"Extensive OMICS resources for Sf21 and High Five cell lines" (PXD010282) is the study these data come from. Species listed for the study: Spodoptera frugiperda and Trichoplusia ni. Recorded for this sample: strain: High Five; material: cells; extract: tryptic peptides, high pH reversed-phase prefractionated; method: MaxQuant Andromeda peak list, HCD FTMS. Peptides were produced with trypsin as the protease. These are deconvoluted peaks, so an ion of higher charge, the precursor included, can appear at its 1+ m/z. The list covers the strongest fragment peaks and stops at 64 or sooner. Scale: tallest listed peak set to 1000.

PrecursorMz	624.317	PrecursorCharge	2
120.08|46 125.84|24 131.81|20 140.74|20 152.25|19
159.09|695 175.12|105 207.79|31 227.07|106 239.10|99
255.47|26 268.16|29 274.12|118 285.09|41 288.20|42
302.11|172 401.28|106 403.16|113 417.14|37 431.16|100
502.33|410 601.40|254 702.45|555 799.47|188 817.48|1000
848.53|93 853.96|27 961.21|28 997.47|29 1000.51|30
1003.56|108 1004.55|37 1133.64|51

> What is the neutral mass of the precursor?
Using (m/z − 1.00728) × 2, the mass is 1246.619 Da.

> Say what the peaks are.
175.12: y1
288.20: y2
401.28: y3
502.33: y4
601.40: y5
702.45: y6
817.48: y7
1003.56: y8
431.16: b3
799.47: y7-H2O
227.07: b2-H2O
403.16: a3
274.12: int(DW-CO)
302.11: int(DW)
417.14: int(DWD)
159.09: immonium W

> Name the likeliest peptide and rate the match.
(ac)-SDWDTVTILR
Probability: 0.99
Also possible: n/a

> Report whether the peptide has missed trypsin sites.
None were missed.